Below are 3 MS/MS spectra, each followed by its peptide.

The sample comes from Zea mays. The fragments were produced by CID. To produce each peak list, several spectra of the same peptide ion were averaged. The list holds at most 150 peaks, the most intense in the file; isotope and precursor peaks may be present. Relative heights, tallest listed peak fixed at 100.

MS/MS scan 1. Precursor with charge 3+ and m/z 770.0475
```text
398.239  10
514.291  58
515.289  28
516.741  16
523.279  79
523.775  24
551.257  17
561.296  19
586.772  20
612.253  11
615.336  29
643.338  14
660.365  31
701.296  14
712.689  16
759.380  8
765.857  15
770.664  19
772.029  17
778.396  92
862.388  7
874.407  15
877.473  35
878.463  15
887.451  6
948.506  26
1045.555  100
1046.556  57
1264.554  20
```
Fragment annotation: 514.29: y4 | 615.34: y5 | 778.40: y6 | 877.47: y7 | 948.51: y8 | 1045.56: y9 | 523.28: y9^2 | 874.41: y15^2 | 398.24: b4 | 561.30: b5 | 660.37: b6 | 643.34: b6-NH3 | 515.29: y4+i | 523.78: y9^2+i | 878.46: y7+i | 1046.56: y9+i
Likeliest peptide: GLLNYVEENC(cam)APAVYTPELR
Confidence: high
Intensity explained: 77%

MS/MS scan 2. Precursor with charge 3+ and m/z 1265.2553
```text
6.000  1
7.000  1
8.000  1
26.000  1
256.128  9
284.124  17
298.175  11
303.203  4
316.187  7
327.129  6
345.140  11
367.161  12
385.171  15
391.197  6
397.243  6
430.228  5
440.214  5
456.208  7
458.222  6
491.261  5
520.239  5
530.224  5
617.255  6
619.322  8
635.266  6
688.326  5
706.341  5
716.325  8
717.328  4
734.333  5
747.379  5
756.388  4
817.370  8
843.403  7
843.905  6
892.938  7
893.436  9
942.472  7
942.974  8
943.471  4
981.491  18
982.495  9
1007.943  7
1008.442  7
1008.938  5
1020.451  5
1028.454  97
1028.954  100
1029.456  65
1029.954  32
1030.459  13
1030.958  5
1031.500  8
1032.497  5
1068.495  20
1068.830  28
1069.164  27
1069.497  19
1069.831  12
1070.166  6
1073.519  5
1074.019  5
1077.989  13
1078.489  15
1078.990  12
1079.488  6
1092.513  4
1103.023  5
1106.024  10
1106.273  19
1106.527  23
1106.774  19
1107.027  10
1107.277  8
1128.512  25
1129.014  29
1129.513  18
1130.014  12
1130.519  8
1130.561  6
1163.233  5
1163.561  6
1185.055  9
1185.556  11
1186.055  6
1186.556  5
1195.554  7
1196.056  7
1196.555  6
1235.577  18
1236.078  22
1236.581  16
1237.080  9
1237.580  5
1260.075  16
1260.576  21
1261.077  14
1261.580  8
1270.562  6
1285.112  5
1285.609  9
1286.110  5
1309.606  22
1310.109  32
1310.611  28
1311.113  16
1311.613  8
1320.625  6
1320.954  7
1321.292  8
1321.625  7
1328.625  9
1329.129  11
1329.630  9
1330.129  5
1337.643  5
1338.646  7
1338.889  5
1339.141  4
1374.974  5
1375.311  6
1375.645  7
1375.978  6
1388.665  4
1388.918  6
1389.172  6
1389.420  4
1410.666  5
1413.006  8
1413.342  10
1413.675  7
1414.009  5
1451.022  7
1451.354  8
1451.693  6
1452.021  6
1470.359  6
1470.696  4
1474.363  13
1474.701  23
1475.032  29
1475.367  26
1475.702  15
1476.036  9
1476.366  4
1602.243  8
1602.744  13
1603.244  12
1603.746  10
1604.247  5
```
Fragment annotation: 303.20: y3 | 491.26: y5 | 619.32: y7 | 747.38: y8 | 981.49: y10 | 1270.56: y12 | 1028.45: y19^2 | 1077.99: y20^2 | 1128.51: y21^2 | 1185.06: y22^2 | 1235.58: y23^2 | 1285.11: y24^2 | 1328.63: y25^2 | 1602.24: y30^2 | 520.24: b4 | 688.33: b6 | 256.13: PGT internal | 284.12: PGE internal | 298.18: TVP internal | 316.19: TLT internal | 385.17: PGET internal | 391.20: YLN internal | 635.27: PGETYS internal | 982.50: y10+i | 1028.95: y19^2+i | 1029.46: y19^2+2i | 1029.95: y19^2+3i | 1078.49: y20^2+i | 1078.99: y20^2+2i | 1079.49: y20^2+3i | 1129.01: y21^2+i | 1129.51: y21^2+2i | 1130.01: y21^2+3i | 1185.56: y22^2+i | 1186.06: y22^2+2i | 1186.56: y22^2+3i | 1236.08: y23^2+i | 1236.58: y23^2+2i | 1237.08: y23^2+3i | 1285.61: y24^2+i | 1286.11: y24^2+2i | 1329.13: y25^2+i | 1329.63: y25^2+2i | 1330.13: y25^2+3i | 1602.74: y30^2+i | 1603.24: y30^2+2i | 1603.75: y30^2+3i
Likeliest peptide: EYLNAPGETYSVTLTVPGTYGFYC(cam)EPHQGAGMVGK
Confidence: high
Intensity explained: 45%

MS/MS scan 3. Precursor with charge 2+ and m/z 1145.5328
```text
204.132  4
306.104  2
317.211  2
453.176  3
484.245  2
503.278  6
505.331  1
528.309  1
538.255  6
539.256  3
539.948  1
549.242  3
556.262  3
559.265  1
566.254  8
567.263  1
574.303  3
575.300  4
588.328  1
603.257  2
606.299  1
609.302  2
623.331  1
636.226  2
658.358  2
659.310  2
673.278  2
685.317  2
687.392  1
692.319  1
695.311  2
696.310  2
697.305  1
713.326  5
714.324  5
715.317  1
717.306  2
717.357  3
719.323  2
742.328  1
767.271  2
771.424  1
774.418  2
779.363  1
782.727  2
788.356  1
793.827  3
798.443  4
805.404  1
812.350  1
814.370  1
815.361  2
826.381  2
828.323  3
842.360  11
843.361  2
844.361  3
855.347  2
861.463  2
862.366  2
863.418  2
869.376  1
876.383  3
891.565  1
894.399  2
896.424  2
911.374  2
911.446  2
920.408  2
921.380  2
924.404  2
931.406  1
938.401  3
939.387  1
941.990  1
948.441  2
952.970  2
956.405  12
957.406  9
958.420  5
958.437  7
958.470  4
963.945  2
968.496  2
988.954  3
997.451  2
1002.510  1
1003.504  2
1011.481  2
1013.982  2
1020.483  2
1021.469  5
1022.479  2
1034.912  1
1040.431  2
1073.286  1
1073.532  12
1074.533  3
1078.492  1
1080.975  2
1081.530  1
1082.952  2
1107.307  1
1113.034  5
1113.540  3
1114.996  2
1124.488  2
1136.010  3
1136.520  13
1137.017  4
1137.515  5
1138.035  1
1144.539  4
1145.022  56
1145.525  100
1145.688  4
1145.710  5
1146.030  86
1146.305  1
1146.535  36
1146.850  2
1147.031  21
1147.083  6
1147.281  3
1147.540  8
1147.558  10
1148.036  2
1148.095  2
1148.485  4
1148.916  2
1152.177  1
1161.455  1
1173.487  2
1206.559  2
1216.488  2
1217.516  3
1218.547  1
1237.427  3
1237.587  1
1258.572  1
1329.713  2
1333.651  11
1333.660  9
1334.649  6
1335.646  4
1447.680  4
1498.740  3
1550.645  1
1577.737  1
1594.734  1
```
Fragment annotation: 204.13: y2 | 317.21: y3 | 503.28: y5 | 574.30: y6 | 687.39: y7 | 774.42: y8 | 861.46: y9 | 1073.53: y11 | 1333.66: y13 | 1577.74: y15 | 1021.47: y19^2 | 453.18: b4 | 566.25: b5 | 713.33: b6 | 842.36: b7 | 1217.52: b10 | 958.47: y10-H2O | 1218.55: y12-H2O | 695.31: b6-H2O | 939.39: b8-H2O | 814.37: a7 | 1136.52: p-H2O^2 | 1145.53: p^2 | 306.10: TM(ox)G internal | 567.26: b5+i | 714.32: b6+i | 715.32: b6+2i | 843.36: b7+i | 1074.53: y11+i | 1137.02: p-H2O^2+i | 1137.52: p-H2O^2+2i | 1138.04: p-H2O^2+3i | 1146.03: p^2+i | 1146.54: p^2+2i | 1147.03: p^2+3i | 1334.65: y13+i | 1335.65: y13+2i
Likeliest peptide: FTM(ox)GLFEN(deam)PYPDSSLAGELGK
Confidence: very high
Intensity explained: 52%